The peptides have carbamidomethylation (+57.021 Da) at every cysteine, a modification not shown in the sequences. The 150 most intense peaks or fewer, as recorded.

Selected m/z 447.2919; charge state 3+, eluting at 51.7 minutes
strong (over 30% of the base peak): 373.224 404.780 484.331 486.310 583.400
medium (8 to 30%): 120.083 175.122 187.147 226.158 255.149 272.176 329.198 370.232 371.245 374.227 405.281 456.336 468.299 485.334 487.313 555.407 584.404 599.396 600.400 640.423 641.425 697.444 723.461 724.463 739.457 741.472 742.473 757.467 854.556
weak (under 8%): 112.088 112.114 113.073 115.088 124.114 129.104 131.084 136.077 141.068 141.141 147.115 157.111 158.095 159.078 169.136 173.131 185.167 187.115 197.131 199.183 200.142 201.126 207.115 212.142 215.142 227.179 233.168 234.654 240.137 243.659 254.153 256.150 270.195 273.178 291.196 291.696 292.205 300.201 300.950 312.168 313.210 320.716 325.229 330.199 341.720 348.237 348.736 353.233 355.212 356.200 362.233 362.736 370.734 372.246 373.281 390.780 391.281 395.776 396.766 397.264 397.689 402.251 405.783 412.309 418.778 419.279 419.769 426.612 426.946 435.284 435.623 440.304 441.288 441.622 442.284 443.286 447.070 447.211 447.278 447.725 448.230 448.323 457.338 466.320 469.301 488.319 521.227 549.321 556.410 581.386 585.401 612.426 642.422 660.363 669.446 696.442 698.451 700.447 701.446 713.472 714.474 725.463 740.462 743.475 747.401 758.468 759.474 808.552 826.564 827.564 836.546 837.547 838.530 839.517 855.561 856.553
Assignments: y1 at 175.122 | y2 at 272.176 | y3 at 373.224 | y3^2 at 187.115 | y4 at 486.310 | y4^2 at 243.659 | y5 at 599.396 | y5^2 at 300.201 | y6 at 700.447 | y7 at 757.467 | b2 at 270.195 | b3 at 371.245 | b4 at 484.331 | b5 at 583.400 | b5^2 at 292.205 | b6 at 640.423 | b6^2 at 320.716 | b7 at 741.472 | b8 at 854.556 | y1-H2O at 157.111 | y1-NH3 at 158.095 | y2-NH3 at 255.149 | y3-H2O at 355.212 | y3-NH3 at 356.200 | y4-H2O at 468.299 | y4-H2O^2 at 234.654 | y5-H2O at 581.386 | y5-H2O^2 at 291.196 | y6-H2O^2 at 341.720 | y7-H2O at 739.457 | y7-H2O^2 at 370.232 | y8-H2O at 838.530 | y8-NH3 at 839.517 | y8-H2O^2 at 419.769 | b3-H2O at 353.233 | b4-H2O at 466.320 | b7-H2O at 723.461 | b7-H2O^2 at 362.233 | b8-H2O at 836.546 | b8-H2O^2 at 418.778 | a4 at 456.336 | a5 at 555.407 | a6 at 612.426 | a7 at 713.472 | a8 at 826.564 | parent-H2O^3 at 441.288 | internal GT-CO at 131.084 | internal GT-H2O at 141.068 | internal GT at 159.078 | internal IT-CO at 187.147 | internal IT-H2O at 197.131 | internal LL-CO at 199.183 | internal IT at 215.142 | internal LL at 227.179 | imm R-NH3 at 112.088 | y2-NH3 iso1 at 256.150 | y2 iso1 at 273.178 | y5-H2O^2 iso1 at 291.696 | b7-H2O^2 iso1 at 362.736 | y7-H2O^2 iso1 at 370.734 | b3 iso1 at 372.246 | y3 iso1 at 374.227 | b8-H2O^2 iso1 at 419.279 | parent-H2O^3 iso1 at 441.622 | a4 iso1 at 457.338 | y4-H2O iso1 at 469.301 | b4 iso1 at 485.334 | y4 iso1 at 487.313 | y4 iso2 at 488.319 | a5 iso1 at 556.410 | b5 iso1 at 584.404 | y5 iso1 at 600.400 | b6 iso1 at 641.425 | y6 iso1 at 701.446 | a7 iso1 at 714.474 | b7-H2O iso1 at 724.463 | b7-H2O iso2 at 725.463 | y7-H2O iso1 at 740.462 | b7 iso1 at 742.473 | b7 iso2 at 743.475 | y7 iso1 at 758.468 | y7 iso2 at 759.474 | a8 iso1 at 827.564 | b8-H2O iso1 at 837.547 | b8 iso1 at 855.561
First choice: RITLVGTLLTPR
Confidence in the match: confident
Molecular formula: C60H110N18O16; Error: +14.3 ppm; Backbone bonds with an ion: 10 of 11; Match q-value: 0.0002; Observed mass: 1338.854 Da; Stretches of unproven order: R1-I2

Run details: Conditions of this sample: material: bacterial cells; medium: meat simulation medium; time: exponential growth phase. The digestion used trypsin. Precursors were fragmented using HCD; instrument: Q Exactive HF-X.